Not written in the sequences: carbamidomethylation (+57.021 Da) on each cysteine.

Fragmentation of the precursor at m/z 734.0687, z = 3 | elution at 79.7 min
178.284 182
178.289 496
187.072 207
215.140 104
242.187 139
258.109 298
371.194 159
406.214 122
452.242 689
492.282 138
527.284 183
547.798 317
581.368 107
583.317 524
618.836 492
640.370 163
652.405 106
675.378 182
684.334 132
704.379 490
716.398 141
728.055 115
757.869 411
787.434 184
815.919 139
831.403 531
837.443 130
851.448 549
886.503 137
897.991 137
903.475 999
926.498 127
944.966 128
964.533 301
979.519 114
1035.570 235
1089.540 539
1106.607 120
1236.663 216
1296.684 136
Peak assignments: -
Sequences that fit: unknown

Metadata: This one is from Escherichia coli. Sample details: fraction: peptide SEC fraction 8. Proteolysis: trypsin. The mass spectrometer used was Orbitrap Fusion Lumos, with HCD as the fragmentation method.